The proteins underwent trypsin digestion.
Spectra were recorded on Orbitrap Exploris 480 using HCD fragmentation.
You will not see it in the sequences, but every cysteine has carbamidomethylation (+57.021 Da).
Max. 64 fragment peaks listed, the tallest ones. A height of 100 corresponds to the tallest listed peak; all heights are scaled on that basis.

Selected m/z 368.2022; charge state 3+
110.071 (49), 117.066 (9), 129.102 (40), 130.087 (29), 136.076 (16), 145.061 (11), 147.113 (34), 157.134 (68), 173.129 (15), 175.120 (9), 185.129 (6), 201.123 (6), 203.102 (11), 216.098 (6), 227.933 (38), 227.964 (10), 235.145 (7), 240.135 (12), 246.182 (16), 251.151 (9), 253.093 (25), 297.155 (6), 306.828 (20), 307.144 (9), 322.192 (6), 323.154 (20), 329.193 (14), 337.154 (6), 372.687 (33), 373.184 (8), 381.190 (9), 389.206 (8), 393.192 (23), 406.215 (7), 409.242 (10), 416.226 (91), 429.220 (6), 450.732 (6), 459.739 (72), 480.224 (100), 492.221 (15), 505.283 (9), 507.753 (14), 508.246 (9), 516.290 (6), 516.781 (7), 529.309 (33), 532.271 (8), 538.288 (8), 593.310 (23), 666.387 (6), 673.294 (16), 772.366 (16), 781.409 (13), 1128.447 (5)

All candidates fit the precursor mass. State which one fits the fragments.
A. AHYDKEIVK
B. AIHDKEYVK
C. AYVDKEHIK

B

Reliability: almost certain
Peak labels:
imm. H 110.071
y(1)-H2O 129.102
y(1)-NH3 130.087
imm. Y 136.076
y(1) 147.113
a(2) 157.134
b(2) 185.129
y(2) 246.182
y(7)+++ 306.828
int HDK 381.190
y(3) 409.242
y(7)-H2O++ 450.732
y(7)++ 459.739
y(4) 538.288
y(5) 666.387
y(6) 781.409